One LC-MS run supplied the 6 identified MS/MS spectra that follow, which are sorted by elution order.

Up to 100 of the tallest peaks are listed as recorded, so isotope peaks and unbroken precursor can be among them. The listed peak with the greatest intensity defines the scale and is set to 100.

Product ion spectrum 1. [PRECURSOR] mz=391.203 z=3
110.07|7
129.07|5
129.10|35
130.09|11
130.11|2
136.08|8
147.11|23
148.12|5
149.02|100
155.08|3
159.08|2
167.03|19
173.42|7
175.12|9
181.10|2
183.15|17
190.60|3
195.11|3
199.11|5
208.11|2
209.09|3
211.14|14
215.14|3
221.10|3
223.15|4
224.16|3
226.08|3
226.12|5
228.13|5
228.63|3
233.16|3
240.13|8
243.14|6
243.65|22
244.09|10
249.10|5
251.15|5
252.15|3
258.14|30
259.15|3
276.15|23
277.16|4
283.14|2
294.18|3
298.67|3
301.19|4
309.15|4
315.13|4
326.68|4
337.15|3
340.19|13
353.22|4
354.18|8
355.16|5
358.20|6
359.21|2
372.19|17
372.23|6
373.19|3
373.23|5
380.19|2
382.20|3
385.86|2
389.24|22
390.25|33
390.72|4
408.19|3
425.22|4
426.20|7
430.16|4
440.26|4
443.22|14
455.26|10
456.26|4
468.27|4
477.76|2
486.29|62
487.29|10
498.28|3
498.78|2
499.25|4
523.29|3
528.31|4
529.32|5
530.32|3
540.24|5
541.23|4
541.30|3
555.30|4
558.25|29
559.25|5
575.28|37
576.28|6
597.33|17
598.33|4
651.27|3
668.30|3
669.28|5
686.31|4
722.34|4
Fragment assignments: 129.10 y1-H2O+; 130.09 y1-NH3+; 130.11 y1-H2O+ isotope; 147.11 y1+; 148.12 y1+ isotope; 183.15 int PL-CO; 211.14 int PL; 226.08 int NE-H2O; 226.12 b2-NH3+; 243.14 b2+; 243.65 y4++; 244.09 int NE; 258.14 y2-H2O+; 259.15 y2-H2O+ isotope; 276.15 y2+; 277.16 y2+ isotope; 298.67 y5-H2O++; 315.13 int NEA; 340.19 int PLE; 354.18 b3-H2O+; 355.16 b3-NH3+; 372.19 b3+; 373.19 b3+ isotope; 389.24 y3+; 425.22 b4-H2O+; 426.20 b4-NH3+; 430.16 int NEAD; 443.22 b4+; 486.29 y4+; 487.29 y4+ isotope; 540.24 b5-H2O+; 541.23 b5-NH3+; 558.25 b5+; 559.25 b5+ isotope; 597.33 y5-NH3+; 598.33 y5-NH3+ isotope; 668.30 b6-H2O+; 669.28 b6-NH3+; 686.31 b6+
Leading candidate: KNEADQPLEK (confidence 99%)

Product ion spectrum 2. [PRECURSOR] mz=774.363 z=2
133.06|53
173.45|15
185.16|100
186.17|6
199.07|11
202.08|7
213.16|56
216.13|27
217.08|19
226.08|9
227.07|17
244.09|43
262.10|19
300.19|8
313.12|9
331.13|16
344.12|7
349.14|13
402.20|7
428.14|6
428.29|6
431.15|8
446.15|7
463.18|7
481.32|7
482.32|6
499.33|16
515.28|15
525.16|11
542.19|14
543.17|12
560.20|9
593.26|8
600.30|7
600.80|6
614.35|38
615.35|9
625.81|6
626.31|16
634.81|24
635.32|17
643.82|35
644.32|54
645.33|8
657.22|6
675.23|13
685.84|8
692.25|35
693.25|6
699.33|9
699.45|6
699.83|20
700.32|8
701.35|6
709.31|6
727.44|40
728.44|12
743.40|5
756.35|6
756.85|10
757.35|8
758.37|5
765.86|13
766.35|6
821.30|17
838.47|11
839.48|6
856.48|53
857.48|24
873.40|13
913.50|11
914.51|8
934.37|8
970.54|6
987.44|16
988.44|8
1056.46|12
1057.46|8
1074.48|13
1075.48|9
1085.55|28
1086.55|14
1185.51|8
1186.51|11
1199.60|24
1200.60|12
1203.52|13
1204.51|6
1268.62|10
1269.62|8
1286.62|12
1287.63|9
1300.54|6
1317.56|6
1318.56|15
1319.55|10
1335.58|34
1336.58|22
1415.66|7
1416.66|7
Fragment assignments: 133.06 y1+; 185.16 a2+; 186.17 a2+ isotope; 199.07 int SE-H2O; 202.08 int NS; 213.16 b2+; 216.13 int SK; 217.08 int SE; 244.09 y2-H2O+; 262.10 y2+; 300.19 b3+; 331.13 y3-H2O+; 344.12 int GGDN; 349.14 y3+; 402.20 int SKAD; 428.29 b4+; 446.15 y4-NH3+; 463.18 y4+; 481.32 b5-H2O+; 499.33 b5+; 560.20 y5-H2O+; 600.30 b12++; 600.80 b12++ isotope; 614.35 b6+; 615.35 b6+ isotope; 634.81 b13-H2O++; 635.32 b13-H2O++ isotope; 643.82 b13++; 644.32 b13++ isotope; 675.23 y7-NH3+; 692.25 y7+; 699.33 b14-H2O++; 699.83 b14-NH3++; 709.31 y14-NH3++; 727.44 b7+; 728.44 b7+ isotope; 765.86 precursor-NH3++; 821.30 y8+; 838.47 b8-H2O+; 839.48 b8-H2O+ isotope; 856.48 b8+; 857.48 b8+ isotope; 913.50 b9+; 914.51 b9+ isotope; 934.37 y9+; 970.54 b10+; 1085.55 b11+; 1086.55 b11+ isotope; 1199.60 b12+; 1200.60 b12+ isotope; 1268.62 b13-H2O+; 1269.62 b13-H2O+ isotope; 1286.62 b13+; 1287.63 b13+ isotope; 1317.56 y13-H2O+; 1318.56 y13-NH3+; 1319.55 y13-NH3+ isotope; 1335.58 y13+; 1336.58 y13+ isotope; 1415.66 b14+; 1416.66 b14+ isotope
Leading candidate: IVSKADLEGGDNSEN (confidence 99%)

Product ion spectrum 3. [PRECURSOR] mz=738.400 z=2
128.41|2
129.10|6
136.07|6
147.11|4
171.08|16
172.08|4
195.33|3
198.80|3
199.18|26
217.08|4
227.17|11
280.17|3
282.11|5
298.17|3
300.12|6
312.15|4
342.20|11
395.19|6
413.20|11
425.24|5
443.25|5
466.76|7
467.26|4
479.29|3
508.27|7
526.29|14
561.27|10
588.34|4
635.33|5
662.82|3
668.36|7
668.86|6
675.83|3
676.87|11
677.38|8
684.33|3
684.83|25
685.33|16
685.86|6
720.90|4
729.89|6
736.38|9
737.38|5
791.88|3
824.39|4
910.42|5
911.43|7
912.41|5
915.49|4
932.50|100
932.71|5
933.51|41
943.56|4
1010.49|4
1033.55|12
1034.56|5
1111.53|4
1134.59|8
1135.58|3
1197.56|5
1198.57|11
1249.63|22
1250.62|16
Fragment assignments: 129.10 y1-H2O+; 147.11 y1+; 199.18 a2+; 217.08 int DT; 227.17 b2+; 280.17 int TPV-H2O; 298.17 int TPV; 342.20 b3+; 425.24 b4-H2O+; 443.25 b4+; 466.76 y9++; 467.26 y9++ isotope; 508.27 y10-H2O++; 526.29 b5-H2O+; 635.33 y6+; 729.89 precursor-NH3++; 736.38 y7+; 737.38 y7+ isotope; 915.49 y9-NH3+; 932.50 y9+; 933.51 y9+ isotope; 1033.55 y10+; 1134.59 y11+; 1135.58 y11+ isotope; 1249.63 y12+; 1250.62 y12+ isotope
Leading candidate: IIDTTPVTGQTTTK (confidence 99%)

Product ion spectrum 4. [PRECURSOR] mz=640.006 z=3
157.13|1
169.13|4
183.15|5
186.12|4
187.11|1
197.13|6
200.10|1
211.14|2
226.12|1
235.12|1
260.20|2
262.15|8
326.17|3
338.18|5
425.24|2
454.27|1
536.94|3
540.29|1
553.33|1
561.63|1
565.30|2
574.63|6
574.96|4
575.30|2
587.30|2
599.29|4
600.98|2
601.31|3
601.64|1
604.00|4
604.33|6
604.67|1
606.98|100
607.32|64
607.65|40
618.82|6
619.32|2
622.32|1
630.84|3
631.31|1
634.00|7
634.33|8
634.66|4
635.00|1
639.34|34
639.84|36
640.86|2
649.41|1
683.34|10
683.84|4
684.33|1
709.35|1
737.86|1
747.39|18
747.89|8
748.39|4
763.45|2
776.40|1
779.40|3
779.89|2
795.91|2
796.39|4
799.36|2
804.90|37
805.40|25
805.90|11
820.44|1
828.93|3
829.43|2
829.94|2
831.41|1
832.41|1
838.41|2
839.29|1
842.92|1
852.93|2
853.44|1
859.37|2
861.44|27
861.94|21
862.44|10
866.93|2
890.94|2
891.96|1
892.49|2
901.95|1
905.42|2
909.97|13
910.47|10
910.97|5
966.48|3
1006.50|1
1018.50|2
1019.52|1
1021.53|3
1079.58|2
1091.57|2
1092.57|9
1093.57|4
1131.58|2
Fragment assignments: 169.13 a2+; 183.15 int PI-CO; 187.11 int VS; 197.13 b2+; 211.14 int PI; 262.15 y2+; 326.17 int PID; 425.24 b4+; 454.27 int PIDK; 536.94 y13+++; 553.33 b5+; 574.63 y14+++; 574.96 y14+++ isotope; 575.30 y14+++ 2nd isotope; 606.98 y15+++; 607.32 y15+++ isotope; 607.65 y15+++ 2nd isotope; 618.82 y10++; 619.32 y10++ isotope; 634.00 precursor-H2O+++; 634.33 precursor-H2O+++ isotope; 634.66 precursor-H2O+++ 2nd isotope; 635.00 precursor-H2O+++ 3rd isotope; 683.34 y11++; 683.84 y11++ isotope; 747.39 y12++; 747.89 y12++ isotope; 748.39 y12++ 2nd isotope; 779.40 b7-NH3+; 796.39 y13-NH3++; 804.90 y13++; 805.40 y13++ isotope; 805.90 y13++ 2nd isotope; 828.93 b14++; 829.43 b14++ isotope; 852.93 y14-NH3++; 853.44 y14-NH3++ isotope; 861.44 y14++; 861.94 y14++ isotope; 862.44 y14++ 2nd isotope; 909.97 y15++; 910.47 y15++ isotope; 910.97 y15++ 2nd isotope; 1006.50 y8-NH3+
Leading candidate: VPIDKENVSIFREESR (confidence 90%)

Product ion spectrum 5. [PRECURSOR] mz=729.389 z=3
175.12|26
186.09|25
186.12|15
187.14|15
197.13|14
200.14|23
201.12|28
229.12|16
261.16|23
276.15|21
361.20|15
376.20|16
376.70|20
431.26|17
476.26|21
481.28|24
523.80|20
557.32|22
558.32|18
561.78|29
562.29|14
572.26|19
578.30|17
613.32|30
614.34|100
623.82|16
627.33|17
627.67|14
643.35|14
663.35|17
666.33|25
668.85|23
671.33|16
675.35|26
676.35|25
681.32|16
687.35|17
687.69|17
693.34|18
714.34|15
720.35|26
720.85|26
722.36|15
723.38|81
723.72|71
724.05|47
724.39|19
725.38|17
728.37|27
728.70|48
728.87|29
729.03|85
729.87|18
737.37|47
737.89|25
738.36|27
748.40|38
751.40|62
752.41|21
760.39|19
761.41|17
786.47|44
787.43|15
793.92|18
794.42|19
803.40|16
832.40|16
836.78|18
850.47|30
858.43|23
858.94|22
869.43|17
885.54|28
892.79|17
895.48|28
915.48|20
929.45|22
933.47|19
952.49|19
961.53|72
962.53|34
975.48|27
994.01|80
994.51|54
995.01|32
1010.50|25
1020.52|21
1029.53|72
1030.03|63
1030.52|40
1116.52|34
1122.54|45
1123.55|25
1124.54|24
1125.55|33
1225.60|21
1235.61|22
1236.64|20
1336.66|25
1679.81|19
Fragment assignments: 175.12 y1+; 197.13 int PV; 200.14 b2+; 361.20 y2+; 376.20 y6++; 476.26 b9++; 481.28 y8++; 523.80 b10-H2O++; 557.32 y4+; 561.78 y9++; 562.29 y9++ isotope; 613.32 b11++; 614.34 y5+; 668.85 y11++; 723.38 precursor-H2O+++; 723.72 precursor-H2O+++ isotope; 724.05 precursor-H2O+++ 2nd isotope; 737.37 y12++; 751.40 y6+; 752.41 y6+ isotope; 793.92 y13++; 794.42 y13++ isotope; 850.47 b8+; 858.43 y14++; 961.53 y8+; 962.53 y8+ isotope; 994.01 y17++; 994.51 y17++ isotope; 995.01 y17++ 2nd isotope; 1020.52 y18-H2O++; 1029.53 y18++; 1030.03 y18++ isotope; 1122.54 y9+; 1123.55 y9+ isotope; 1225.60 b11+; 1235.61 y10+; 1336.66 y11+
Leading candidate: KASALEIHTLC[+58.0055]PLHGPVWR (confidence 90%)
Probably co-isolated: DSGAQLVGAGIVIEK (2+, m/z 728.90): 276.15 y2+; 572.26 b6+; 671.33 b7+; 786.47 y8+; 885.54 y9+

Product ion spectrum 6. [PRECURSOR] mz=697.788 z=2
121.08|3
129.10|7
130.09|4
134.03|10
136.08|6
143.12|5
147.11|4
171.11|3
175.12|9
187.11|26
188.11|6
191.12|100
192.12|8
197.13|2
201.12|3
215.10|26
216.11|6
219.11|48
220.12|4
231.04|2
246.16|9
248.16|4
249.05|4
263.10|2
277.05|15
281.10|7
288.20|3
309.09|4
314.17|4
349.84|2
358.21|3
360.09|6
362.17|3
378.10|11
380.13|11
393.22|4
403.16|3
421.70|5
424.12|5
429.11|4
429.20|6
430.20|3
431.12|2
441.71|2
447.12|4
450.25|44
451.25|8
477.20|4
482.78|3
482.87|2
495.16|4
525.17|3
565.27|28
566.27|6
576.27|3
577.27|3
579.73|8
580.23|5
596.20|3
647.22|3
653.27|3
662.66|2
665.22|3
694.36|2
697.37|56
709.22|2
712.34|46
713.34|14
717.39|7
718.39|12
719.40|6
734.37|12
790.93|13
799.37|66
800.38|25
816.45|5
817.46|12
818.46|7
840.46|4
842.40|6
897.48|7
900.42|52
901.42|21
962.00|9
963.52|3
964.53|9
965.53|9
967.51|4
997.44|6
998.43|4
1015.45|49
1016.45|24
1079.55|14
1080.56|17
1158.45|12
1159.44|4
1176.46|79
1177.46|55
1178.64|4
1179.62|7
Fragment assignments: 175.12 y1+; 191.12 a2+; 192.12 a2+ isotope; 219.11 b2+; 220.12 b2+ isotope; 246.16 y2+; 249.05 int C[+58.0055]D-CO; 263.10 int FD; 277.05 int C[+58.0055]D; 360.09 int C[+58.0055]DT-H2O; 378.10 int C[+58.0055]DT; 380.13 b3+; 393.22 y3+; 424.12 int FC[+58.0055]D; 441.71 y8-H2O++; 450.25 y4+; 451.25 y4+ isotope; 495.16 b4+; 565.27 y5+; 566.27 y5+ isotope; 579.73 y10-H2O++; 580.23 y10-H2O++ isotope; 596.20 b5+; 653.27 y11-H2O++; 712.34 y6+; 713.34 y6+ isotope; 799.37 y7+; 800.38 y7+ isotope; 900.42 y8+; 901.42 y8+ isotope; 997.44 y9-H2O+; 1015.45 y9+; 1016.45 y9+ isotope; 1158.45 y10-H2O+; 1176.46 y10+; 1177.46 y10+ isotope
Leading candidate: AFC[+58.0055]DTSFDGFAR (confidence 90%)
Probably co-isolated: DVVDFVNNIQTK (2+, m/z 696.36): 147.11 y1+; 215.10 b2+; 248.16 y2+; 314.17 b3+; 429.20 b4+; 576.27 b5+; 717.39 y6+; 816.45 y7+; 963.52 y8+

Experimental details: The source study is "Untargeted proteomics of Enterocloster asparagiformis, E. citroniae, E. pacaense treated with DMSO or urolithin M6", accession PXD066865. The proteins were cleaved with trypsin. The measurements were made on Orbitrap Fusion.